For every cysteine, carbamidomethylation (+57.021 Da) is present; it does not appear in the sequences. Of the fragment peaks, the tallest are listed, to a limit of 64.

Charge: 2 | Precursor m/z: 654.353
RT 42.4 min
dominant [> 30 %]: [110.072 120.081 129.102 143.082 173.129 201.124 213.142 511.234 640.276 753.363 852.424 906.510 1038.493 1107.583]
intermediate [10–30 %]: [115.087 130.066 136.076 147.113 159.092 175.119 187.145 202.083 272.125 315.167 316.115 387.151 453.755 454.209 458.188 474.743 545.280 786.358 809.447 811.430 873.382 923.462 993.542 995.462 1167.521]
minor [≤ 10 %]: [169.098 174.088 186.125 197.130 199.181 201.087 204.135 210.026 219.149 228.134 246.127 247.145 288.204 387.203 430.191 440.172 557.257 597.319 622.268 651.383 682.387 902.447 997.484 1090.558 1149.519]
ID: SINSPSASYILR (0.99)
PTMs: none
Calculated monoisotopic mass: 1306.6881 Da
Bond coverage: 7 of 11
Precursor neutral mass: 1306.691 Da
Order taken from the database: S1-I2, S6-A7, S8-I10
Peak annotations: y8 = 906.510, a2 = 173.129, b2 = 201.124, y10 = 1107.583, y1 = 175.119, y9 = 993.542, imm Y = 136.076, y8^2 = 453.755, b3 = 315.167, SPS internal = 272.125, y7 = 809.447, y5 = 651.383, y10-NH3 = 1090.558, y2 = 288.204

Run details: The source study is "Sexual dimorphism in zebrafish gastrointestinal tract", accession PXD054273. The biological source of the sample is Danio rerio. Digestion of the proteins employed trypsin. The instrument was Q Exactive HF, and the fragmentation method was HCD.